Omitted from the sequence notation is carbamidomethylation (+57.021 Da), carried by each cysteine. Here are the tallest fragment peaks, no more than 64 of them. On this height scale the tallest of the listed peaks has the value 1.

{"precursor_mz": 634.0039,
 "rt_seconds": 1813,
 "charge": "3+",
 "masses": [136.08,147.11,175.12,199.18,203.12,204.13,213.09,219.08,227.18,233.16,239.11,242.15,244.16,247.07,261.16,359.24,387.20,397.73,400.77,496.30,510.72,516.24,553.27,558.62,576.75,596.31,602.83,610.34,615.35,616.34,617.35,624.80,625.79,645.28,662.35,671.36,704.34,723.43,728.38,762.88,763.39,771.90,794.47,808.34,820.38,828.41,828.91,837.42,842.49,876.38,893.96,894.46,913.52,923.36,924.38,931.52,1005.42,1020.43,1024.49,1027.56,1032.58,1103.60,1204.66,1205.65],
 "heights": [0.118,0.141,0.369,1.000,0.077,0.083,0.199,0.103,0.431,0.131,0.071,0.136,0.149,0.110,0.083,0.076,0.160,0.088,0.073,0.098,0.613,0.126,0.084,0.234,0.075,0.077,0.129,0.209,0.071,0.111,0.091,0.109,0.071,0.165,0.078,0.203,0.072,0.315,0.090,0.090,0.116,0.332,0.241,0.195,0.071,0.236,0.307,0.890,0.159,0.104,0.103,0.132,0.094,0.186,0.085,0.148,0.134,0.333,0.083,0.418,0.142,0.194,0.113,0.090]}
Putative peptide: LIMSNHTATHALNHALR
Assignment confidence: very high, 99%
Modifications: none; Calculated mass: 1898.9897 Da; Matched intensity: 57%; Neutral mass: 1898.990 Da; Residues whose order the peaks leave open: A15-L16
Peak assignments:
y1: 175.12
y3: 359.24
y4: 496.30
y5: 610.34
y6: 723.43
y7: 794.47
y7^2: 397.73
y8: 931.52
y9: 1032.58
y10: 1103.60
y11: 1204.66
y11^2: 602.83
y12^2: 671.36
y13^2: 728.38
y14^2: 771.90
y15^2: 837.42
y15^3: 558.62
y16^2: 893.96
y16^3: 596.31
b2: 227.18
y12-H2O^2: 662.35
y14-NH3^2: 763.39
y15-H2O^2: 828.41
y15-NH3^2: 828.91
b14-NH3^2: 762.88
a2: 199.18
internal MS: 219.08
internal HT: 239.11
y16^2 M+1: 894.46
Probable co-eluting peptide: MDPDYEEPDR (2+), giving b2 247.07, y3 387.20, y4 516.24, y5 645.28, y6 808.34, y8 1020.43

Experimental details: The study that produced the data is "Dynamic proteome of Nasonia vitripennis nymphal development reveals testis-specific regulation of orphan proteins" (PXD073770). Organism of origin: Nasonia vitripennis. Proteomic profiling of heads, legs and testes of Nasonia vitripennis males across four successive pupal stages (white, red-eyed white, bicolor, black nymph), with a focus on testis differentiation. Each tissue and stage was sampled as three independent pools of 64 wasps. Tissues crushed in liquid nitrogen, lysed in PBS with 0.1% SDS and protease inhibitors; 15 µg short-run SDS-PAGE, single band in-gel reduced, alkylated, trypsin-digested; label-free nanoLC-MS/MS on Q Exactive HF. The peptides come from proteins digested with trypsin. The instrument used was Q Exactive HF.